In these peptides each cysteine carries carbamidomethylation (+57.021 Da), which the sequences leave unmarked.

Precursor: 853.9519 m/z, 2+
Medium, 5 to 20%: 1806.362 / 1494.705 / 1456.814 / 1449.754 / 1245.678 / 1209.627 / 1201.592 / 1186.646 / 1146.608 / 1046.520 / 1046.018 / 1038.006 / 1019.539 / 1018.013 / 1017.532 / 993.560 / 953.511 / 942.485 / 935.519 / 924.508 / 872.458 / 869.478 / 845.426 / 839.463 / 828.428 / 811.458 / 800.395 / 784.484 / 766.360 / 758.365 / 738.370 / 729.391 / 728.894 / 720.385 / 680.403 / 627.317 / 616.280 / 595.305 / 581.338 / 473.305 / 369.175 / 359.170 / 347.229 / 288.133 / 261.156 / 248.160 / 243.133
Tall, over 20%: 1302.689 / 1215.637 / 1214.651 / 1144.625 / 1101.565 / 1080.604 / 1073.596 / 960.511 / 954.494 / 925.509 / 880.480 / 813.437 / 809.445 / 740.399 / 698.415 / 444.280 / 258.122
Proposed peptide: AWFGTALFDPQGAVVK (99%)
Formula: C82H119N19O21
Monoisotopic mass: 1705.8828 Da
Backbone bonds with an ion: 9 of 15
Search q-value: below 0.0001
Taxon: Phaeodactylum tricornutum
Observed mass: 1705.889 Da
Matched peaks:
- 698.415: y7
- 258.122: b2
- 960.511: y9
- 1073.596: y10
- 1144.625: y11
- 1302.689: y13
- 813.437: y8
- 1449.754: y14
- 616.280: b6-H2O
- 473.305: y5
- 942.485: y9-H2O
- 845.426: precursor-NH3++
- 1245.678: y12
Further peaks fit a co-eluting peptide: RDNIAGLVDFLKNPTTYDGLESIAEVHPSIK [z=4] - y3 347.229, y4 444.280, y5 581.338, b6 627.317, y6 680.403, b7 740.399, y7 809.445, b8 839.463, y8 880.480, b9 954.494, y9 993.560, y10 1080.604, b10 1101.565, b11 1214.651

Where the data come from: The specimen is from Phaeodactylum tricornutum. Sample conditions: material: cells. enzyme=trypsin. The mass spectrometer used for acquisition was Q Exactive Plus.